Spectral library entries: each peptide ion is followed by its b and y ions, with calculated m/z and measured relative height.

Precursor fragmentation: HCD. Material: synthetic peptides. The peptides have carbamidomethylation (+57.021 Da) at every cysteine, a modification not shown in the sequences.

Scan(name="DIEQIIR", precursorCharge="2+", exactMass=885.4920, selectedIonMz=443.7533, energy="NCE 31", mz_values=[175.1190, 229.1183, 265.1765, 288.2030, 329.6978, 358.1609, 386.2398, 401.2871, 486.2195, 529.3456, 599.3035, 658.3882, 712.3876, 771.4723], intensity_values=[25, 23, 1, 16, 1, 3, 1, 18, 3, 34, 1, 100, 1, 1], ann=["y1", "b2", "y4(2+)", "y2", "y5(2+)", "b3", "y6(2+)", "y3", "b4", "y4", "b5", "y5", "b6", "y6"])

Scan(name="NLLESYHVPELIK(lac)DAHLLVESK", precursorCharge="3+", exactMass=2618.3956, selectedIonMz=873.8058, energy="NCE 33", mz_values=[147.1128, 228.1343, 234.1448, 341.2183, 363.1874, 413.2451, 448.7636, 462.2558, 470.2609, 506.2771, 557.2930, 575.3399, 606.3351, 662.8772, 688.4240, 719.4192, 720.3563, 825.4828, 832.4669, 857.4152, 862.4487, 882.0011, 896.5200, 950.5306, 956.4836, 966.4967, 1011.5469, 1023.0388, 1032.0623, 1053.5364, 1075.5782, 1079.5808, 1129.1150, 1140.0995, 1182.5790, 1193.6362, 1196.6416, 1211.6631, 1295.6631, 1324.7471, 1408.7471, 1437.8312, 1566.8738, 1663.9265, 1723.8901, 1762.9949, 1794.9272], intensity_values=[26, 100, 77, 49, 26, 7, 6, 25, 12, 2, 6, 33, 12, 4, 31, 9, 5, 27, 39, 39, 4, 11, 27, 11, 62, 17, 42, 10, 2, 2, 9, 9, 4, 11, 16, 9, 11, 49, 15, 16, 9, 8, 3, 85, 4, 6, 6], ann=["y1", "b2", "y2", "b3", "y3", "y7(2+)", "y8(2+)", "y4", "b4", "y9(2+)", "b5", "y5", "y10(2+)", "y11(2+)", "y6", "y12(2+)", "b6", "y7", "y14(2+)", "b7", "b14(2+)", "y15(2+)", "y8", "y16(2+)", "b8", "b16(2+)", "y9", "b17(2+)", "y17(2+)", "b9", "y18(2+)", "b18(2+)", "b19(2+)", "y19(2+)", "b10", "b20(2+)", "y20(2+)", "y10", "b11", "y11", "b12", "y12", "y13", "y14", "b14", "y15", "b15"])

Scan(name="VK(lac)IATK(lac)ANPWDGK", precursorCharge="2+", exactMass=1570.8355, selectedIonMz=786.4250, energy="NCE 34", mz_values=[147.1128, 204.1343, 300.1918, 319.1612, 413.2758, 484.3130, 505.2405, 544.7722, 602.2933, 716.3362, 787.3734, 856.5139, 987.4894, 1088.5371, 1159.5742, 1272.6583], intensity_values=[7, 12, 100, 14, 20, 7, 7, 1, 82, 20, 29, 1, 15, 25, 49, 46], ann=["y1", "y2", "b2", "y3", "b3", "b4", "y4", "y9(2+)", "y5", "y6", "y7", "b7", "y8", "y9", "y10", "y11"])

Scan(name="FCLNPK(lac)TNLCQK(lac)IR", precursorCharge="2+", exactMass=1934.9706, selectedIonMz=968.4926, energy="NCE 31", mz_values=[175.1190, 288.2030, 421.1904, 488.3191, 616.3777, 832.4022, 881.4368, 933.4499, 1003.5353, 1160.5769, 1401.7518, 1448.6661], intensity_values=[100, 30, 2, 42, 31, 29, 5, 2, 1, 3, 2, 2], ann=["y1", "y2", "b3", "y3", "y4", "b6", "b13(2+)", "b7", "y7", "b9", "y10", "b11"])

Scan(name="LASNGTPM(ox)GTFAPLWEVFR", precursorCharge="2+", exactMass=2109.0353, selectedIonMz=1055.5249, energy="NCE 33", mz_values=[175.1190, 185.1284, 272.1605, 322.1874, 421.2558, 550.2984, 736.3777, 783.8923, 946.5145, 1017.5516, 1164.6200, 1322.6892, 1566.7773], intensity_values=[36, 14, 11, 8, 18, 22, 14, 18, 100, 32, 33, 65, 40], ann=["y1", "b2", "b3", "y2", "y3", "y4", "y5", "y13(2+)", "y7", "y8", "y9", "y11", "y13"])

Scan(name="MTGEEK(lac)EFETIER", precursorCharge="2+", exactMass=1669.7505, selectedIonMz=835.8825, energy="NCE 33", mz_values=[175.1190, 233.0954, 290.1169, 304.1616, 417.2456, 419.1595, 518.2933, 548.2021, 647.3359, 794.4043, 923.4469, 1123.5630, 1252.6056, 1381.6482, 1438.6697, 1539.7173], intensity_values=[35, 24, 4, 22, 12, 12, 37, 5, 31, 81, 100, 69, 61, 11, 60, 17], ann=["y1", "b2", "b3", "y2", "y3", "b4", "y4", "b5", "y5", "y6", "y7", "y8", "y9", "y10", "y11", "y12"])

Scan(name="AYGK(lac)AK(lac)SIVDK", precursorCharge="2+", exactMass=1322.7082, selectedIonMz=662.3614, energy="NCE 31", mz_values=[147.1128, 235.1077, 262.1397, 281.1658, 282.1448, 292.1292, 361.2082, 381.2238, 416.7424, 474.2922, 482.2609, 492.2453, 516.8004, 545.3112, 561.3243, 626.8428, 761.4404, 763.3985, 832.4775, 850.4305, 1032.5935, 1089.6150], intensity_values=[94, 56, 68, 1, 2, 10, 48, 3, 5, 12, 4, 19, 19, 22, 38, 5, 30, 1, 100, 3, 7, 70], ann=["y1", "b2", "y2", "y5(2+)", "b5(2+)", "b3", "y3", "y6(2+)", "y7(2+)", "y4", "b8(2+)", "b4", "y8(2+)", "y9(2+)", "y5", "y10(2+)", "y6", "b6", "y7", "b7", "y8", "y9"])

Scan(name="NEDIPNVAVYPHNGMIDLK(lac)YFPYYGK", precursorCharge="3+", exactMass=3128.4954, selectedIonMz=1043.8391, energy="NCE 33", mz_values=[147.1128, 204.1343, 244.0928, 359.1198, 367.1976, 472.2038, 530.2609, 627.3137, 774.3821, 782.3679, 853.4050, 937.4454, 959.4638, 1007.9902, 1089.5219, 1137.5615, 1139.0560, 1174.5746, 1212.5895, 1250.6456, 1329.6567, 1365.6725, 1478.7566, 1666.8186, 1780.8615, 1917.9204], intensity_values=[4, 7, 79, 100, 22, 6, 5, 57, 16, 1, 1, 10, 4, 9, 3, 5, 1, 2, 1, 6, 8, 5, 3, 3, 2, 2], ann=["y1", "y2", "b2", "b3", "y3", "b4", "y4", "y5", "y6", "b7", "b8", "y7", "y15(2+)", "y16(2+)", "y17(2+)", "y8", "y18(2+)", "y19(2+)", "b11", "y9", "y22(2+)", "y10", "y11", "y13", "y14", "y15"])

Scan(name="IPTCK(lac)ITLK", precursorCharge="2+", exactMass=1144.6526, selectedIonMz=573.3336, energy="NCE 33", mz_values=[147.1128, 211.1441, 260.1969, 312.1918, 361.2445, 474.3286, 674.4447], intensity_values=[100, 65, 36, 7, 58, 35, 57], ann=["y1", "b2", "y2", "b3", "y3", "y4", "y5"])

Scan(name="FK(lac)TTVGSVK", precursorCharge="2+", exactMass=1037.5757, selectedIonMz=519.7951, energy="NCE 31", mz_values=[147.1128, 246.1812, 333.2133, 348.1918, 390.2347, 397.2082, 446.2609, 449.2395, 489.3031, 550.2871, 590.3508, 649.3555, 691.3985, 706.3770, 891.5146], intensity_values=[26, 4, 9, 35, 17, 1, 9, 8, 11, 1, 23, 1, 100, 11, 17], ann=["y1", "y2", "y3", "b2", "y4", "b7(2+)", "y8(2+)", "b3", "y5", "b4", "y6", "b5", "y7", "b6", "y8"])

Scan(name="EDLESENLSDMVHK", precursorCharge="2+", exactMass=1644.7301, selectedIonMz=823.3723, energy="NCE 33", mz_values=[147.1128, 245.0768, 284.1717, 358.1609, 383.2401, 514.2806, 574.2355, 629.3076, 716.3396, 829.4236, 943.4666, 1072.5092, 1159.5413, 1288.5837], intensity_values=[50, 82, 62, 30, 21, 20, 8, 10, 50, 14, 66, 39, 100, 34], ann=["y1", "b2", "y2", "b3", "y3", "y4", "b5", "y5", "y6", "y7", "y8", "y9", "y10", "y11"])